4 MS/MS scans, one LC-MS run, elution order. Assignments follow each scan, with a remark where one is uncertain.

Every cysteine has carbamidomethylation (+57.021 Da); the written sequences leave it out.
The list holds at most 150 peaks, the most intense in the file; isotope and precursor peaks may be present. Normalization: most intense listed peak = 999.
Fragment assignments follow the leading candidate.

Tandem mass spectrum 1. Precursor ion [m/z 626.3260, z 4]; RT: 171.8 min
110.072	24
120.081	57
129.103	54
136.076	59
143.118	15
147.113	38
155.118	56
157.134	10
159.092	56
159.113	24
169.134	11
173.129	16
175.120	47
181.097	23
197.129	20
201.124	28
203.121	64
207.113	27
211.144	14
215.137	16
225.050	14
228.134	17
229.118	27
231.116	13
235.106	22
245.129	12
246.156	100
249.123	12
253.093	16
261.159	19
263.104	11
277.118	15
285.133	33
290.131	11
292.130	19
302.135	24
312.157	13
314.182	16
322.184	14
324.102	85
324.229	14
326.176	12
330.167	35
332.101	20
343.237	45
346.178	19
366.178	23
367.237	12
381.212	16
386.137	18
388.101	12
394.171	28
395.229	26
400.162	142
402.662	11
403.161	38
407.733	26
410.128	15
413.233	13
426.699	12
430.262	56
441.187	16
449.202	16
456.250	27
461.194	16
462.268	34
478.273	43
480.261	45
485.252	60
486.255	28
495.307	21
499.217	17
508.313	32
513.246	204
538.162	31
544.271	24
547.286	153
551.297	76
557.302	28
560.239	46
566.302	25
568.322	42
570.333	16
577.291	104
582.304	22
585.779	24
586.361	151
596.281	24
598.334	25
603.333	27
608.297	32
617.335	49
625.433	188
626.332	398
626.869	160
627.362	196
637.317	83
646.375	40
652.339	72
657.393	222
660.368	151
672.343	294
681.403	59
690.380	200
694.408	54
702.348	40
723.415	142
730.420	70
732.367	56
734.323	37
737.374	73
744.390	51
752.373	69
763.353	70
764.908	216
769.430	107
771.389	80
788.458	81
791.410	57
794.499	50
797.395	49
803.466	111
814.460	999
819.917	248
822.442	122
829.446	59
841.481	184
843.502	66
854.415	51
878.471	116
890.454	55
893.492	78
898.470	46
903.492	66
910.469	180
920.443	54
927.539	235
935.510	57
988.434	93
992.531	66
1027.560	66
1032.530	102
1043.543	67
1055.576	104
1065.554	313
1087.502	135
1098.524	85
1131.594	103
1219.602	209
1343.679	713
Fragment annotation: [(159.092, "immonium W"), (175.120, "y(1)"), (181.097, "y(3)++"), (203.121, "a(2)"), (231.116, "b(2)"), (246.156, "y(2)"), (302.135, "int. SVD"), (312.157, "int. PDV"), (314.182, "int. QGK"), (330.167, "int. TDL"), (403.161, "int. WTD"), (486.255, "int. EDKL"), (547.286, "y(5)"), (557.302, "y(10)-H2O++"), (566.302, "y(10)++"), (652.339, "b(17)+++"), (660.368, "y(6)"), (672.343, "y(12)++"), (764.908, "y(14)++"), (788.458, "y(7)"), (819.917, "y(15)-H2O++"), (878.471, "y(16)++"), (903.492, "y(8)"), (992.531, "y(18)++"), (1032.530, "y(9)"), (1131.594, "y(10)"), (1343.679, "y(12)")]
Proposed peptide: VMWTDLVQGKPDVEDKLSVDAR at M+1 (99%)

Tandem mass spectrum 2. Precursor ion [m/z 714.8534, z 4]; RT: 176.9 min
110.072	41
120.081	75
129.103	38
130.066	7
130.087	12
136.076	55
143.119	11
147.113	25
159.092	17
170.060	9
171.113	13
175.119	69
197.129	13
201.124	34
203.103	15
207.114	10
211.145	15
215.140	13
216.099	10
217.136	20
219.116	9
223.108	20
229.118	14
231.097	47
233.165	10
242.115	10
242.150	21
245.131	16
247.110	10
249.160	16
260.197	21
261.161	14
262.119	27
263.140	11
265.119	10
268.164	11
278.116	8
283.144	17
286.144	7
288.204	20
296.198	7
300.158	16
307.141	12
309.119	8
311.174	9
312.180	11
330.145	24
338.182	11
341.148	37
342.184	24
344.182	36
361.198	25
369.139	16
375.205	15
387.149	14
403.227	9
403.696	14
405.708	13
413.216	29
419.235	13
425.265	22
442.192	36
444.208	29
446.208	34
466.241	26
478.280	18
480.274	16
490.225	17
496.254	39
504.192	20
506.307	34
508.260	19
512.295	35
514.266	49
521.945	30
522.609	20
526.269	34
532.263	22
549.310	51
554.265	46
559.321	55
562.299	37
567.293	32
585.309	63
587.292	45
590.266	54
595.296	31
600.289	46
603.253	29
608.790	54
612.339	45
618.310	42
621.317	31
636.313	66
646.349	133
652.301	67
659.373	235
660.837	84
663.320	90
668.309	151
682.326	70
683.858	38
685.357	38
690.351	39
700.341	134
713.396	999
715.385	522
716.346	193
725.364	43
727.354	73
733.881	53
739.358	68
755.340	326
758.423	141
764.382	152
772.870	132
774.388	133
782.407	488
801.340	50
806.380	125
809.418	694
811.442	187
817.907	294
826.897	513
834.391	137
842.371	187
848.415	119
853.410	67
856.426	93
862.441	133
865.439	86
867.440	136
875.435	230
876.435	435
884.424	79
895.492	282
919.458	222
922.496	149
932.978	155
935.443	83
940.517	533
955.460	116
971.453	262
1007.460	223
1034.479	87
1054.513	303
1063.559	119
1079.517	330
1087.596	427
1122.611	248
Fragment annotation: [(110.072, "immonium H"), (120.081, "immonium F"), (136.076, "immonium Y"), (175.119, "y(1)"), (216.099, "int. TGG"), (223.108, "a(2)"), (312.180, "y(2)"), (330.145, "b(3)-H2O"), (338.182, "int. SLH"), (341.148, "int. PEN"), (342.184, "int. PPF"), (425.265, "y(3)"), (442.192, "int. PENT"), (512.295, "y(4)"), (514.266, "int. PPFAT"), (521.945, "y(14)+++"), (585.309, "int. PPFATA"), (612.339, "y(11)++"), (659.373, "y(5)"), (660.837, "y(12)-NH3++"), (663.320, "b(6)"), (725.364, "y(13)-NH3++"), (733.881, "y(13)++"), (758.423, "y(6)"), (782.407, "y(14)++"), (809.418, "y(15)-NH3++"), (875.435, "y(16)++"), (895.492, "y(7)"), (1007.460, "b(10)"), (1122.611, "y(10)")]
Proposed peptide: YSPPFATADGVDAPENTGGLHVFSLHR at M+1 (99%)

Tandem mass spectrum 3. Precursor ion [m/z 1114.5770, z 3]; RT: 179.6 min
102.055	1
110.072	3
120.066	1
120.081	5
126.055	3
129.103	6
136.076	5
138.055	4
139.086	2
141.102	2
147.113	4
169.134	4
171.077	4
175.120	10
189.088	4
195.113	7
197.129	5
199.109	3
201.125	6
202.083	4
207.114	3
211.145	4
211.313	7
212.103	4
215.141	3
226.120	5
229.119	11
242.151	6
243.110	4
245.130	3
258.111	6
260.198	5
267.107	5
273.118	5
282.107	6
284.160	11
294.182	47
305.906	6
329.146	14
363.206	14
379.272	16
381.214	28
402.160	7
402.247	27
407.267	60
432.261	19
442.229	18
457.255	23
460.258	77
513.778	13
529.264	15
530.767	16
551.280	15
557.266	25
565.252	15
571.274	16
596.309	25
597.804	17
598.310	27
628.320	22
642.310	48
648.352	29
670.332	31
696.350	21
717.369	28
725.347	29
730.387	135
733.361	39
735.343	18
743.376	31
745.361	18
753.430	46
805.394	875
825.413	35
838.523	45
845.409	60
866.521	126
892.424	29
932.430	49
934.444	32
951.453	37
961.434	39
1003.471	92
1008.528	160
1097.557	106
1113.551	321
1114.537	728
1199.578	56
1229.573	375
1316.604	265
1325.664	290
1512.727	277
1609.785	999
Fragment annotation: [(102.055, "immonium E"), (169.134, "int. PV-CO"), (175.120, "y(1)"), (195.113, "int. PP"), (197.129, "int. PV"), (201.125, "a(2)"), (211.145, "int. LP"), (229.119, "b(2)"), (242.151, "int. AVA"), (284.160, "int. PVS"), (294.182, "int. PPV"), (329.146, "int. DAAA"), (381.214, "int. PPVS"), (402.247, "y(3)"), (407.267, "int. PPVL"), (460.258, "int. PPPPA"), (551.280, "int. PPAVAD"), (571.274, "y(5)-NH3"), (642.310, "y(6)-NH3"), (730.387, "y(7)"), (805.394, "y(16)++"), (845.409, "y(8)"), (932.430, "y(9)"), (1003.471, "y(10)"), (1008.528, "y(20)++"), (1229.573, "y(12)"), (1316.604, "y(13)"), (1325.664, "b(14)"), (1512.727, "y(15)"), (1609.785, "y(16)")]
Proposed peptide: DLPPAVADSPPPPAPPVLPPVSPEASDAAADVQR at M+1 (90%)

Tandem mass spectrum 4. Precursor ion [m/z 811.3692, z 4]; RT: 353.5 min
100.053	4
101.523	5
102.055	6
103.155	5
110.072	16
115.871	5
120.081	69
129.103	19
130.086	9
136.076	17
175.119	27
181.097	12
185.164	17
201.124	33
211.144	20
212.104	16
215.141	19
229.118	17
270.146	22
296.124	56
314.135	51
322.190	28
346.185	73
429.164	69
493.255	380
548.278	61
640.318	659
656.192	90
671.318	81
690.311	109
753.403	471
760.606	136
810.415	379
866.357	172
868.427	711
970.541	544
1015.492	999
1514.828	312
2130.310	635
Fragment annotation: [(102.055, "immonium E"), (110.072, "immonium H"), (120.081, "immonium F"), (136.076, "immonium Y"), (175.119, "y(1)"), (201.124, "int. DI-CO"), (229.118, "int. DI"), (296.124, "int. DPT-H2O"), (314.135, "int. DPT"), (346.185, "y(4)"), (429.164, "int. DPTD"), (493.255, "y(5)"), (640.318, "y(6)"), (753.403, "y(7)"), (868.427, "y(8)"), (1015.492, "y(9)")]
Proposed peptide: IYDDHGEEGLENGGAGADPTDIFDLFFGGGR at M+1 (50%); alternatively IYDDHGEEGLEN(+0.98)GGAGADPTDIFDLFFGGGR (5%)
Deamidation and a 13C precursor both add about 1 Da.

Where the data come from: The study covers Homo sapiens and Toxoplasma gondii RH. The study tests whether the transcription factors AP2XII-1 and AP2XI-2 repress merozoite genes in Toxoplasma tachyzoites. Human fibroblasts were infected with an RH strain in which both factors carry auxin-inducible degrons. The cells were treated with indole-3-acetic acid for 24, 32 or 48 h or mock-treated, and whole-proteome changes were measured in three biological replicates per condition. Conditions of this sample: strain: RH AP2XII-1 mAID / AP2XI-2 mAID; material: infected human foreskin fibroblast cells; genotype: AP2XII-1 and AP2XI-2 conditional double knockdown (auxin-inducible degron); treatment: indole-3-acetic acid (AP2 depletion); time: 48 h; medium: DMEM with 10% fetal bovine serum. The proteins underwent trypsin digestion. Measurements were performed with Q Exactive HF as the instrument.